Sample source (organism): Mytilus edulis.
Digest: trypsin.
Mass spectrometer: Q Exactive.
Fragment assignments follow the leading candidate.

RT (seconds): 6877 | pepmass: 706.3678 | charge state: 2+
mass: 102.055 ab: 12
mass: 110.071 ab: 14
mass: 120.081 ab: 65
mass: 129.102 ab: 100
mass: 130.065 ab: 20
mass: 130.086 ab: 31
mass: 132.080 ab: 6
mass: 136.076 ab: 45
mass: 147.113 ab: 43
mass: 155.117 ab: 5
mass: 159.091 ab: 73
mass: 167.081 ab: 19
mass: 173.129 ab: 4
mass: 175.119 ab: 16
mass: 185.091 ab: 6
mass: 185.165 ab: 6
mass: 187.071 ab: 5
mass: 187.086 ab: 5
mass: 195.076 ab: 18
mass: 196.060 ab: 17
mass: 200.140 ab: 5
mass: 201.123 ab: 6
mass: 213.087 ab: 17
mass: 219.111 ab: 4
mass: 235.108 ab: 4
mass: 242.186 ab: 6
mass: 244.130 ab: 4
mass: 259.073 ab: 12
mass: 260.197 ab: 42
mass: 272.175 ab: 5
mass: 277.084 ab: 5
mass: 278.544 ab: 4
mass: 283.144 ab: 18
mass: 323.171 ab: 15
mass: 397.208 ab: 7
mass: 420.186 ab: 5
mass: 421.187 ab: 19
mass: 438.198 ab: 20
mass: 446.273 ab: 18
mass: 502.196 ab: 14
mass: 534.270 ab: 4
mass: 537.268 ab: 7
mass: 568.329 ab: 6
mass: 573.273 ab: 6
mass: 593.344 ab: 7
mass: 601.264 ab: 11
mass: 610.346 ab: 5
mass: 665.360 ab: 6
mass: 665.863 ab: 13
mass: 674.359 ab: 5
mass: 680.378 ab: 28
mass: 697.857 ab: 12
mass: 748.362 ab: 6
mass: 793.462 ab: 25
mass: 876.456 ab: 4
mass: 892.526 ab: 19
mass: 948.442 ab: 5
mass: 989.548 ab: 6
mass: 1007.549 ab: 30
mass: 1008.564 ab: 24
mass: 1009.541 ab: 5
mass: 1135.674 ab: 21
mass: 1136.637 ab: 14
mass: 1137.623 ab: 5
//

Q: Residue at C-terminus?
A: Lysine, symbol K.

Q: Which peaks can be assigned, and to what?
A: 147.113 = y1 +K, 260.197 = y2 +L, 446.273 = y3 +W, 593.344 = y4 +F, 680.378 = y5 +S, 793.462 = y6 +L, 892.526 = y7 +V, 1007.549 = y8 +D, 568.329 = y9++ +K, 277.084 = b2 +EM[Oxidation], 129.102 = y1-H2O, 130.086 = y1-NH3, 242.186 = y2-H2O, 989.548 = y8-H2O, 213.087 = b2-CH4SO, 259.073 = b2-H2O, 502.196 = b4-H2O, 601.264 = b5-H2O, 948.442 = b8-H2O, 102.055 = a1, 697.857 = precursor-NH3++, 173.129 = int. LS-CO, 201.123 = int. LS, 235.108 = int. SF, 244.130 = int. KD, 421.187 = int. SFW, 534.270 = int. LSFW, 120.081 = immonium F, 159.091 = immonium W

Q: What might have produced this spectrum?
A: EM[Oxidation]KDVLSFWLK
Est. probability: 0.99
Competing matches: none

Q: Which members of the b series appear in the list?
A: b2.

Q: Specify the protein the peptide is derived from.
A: SLC3A1 (MEDL_48134, A0A8S3TWK2), residues 298 to 308 (not unique: other genes encoding it, 1).

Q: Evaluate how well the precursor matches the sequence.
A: The theoretical value, m/z 706.3681, yields a relative error of -0.5 ppm.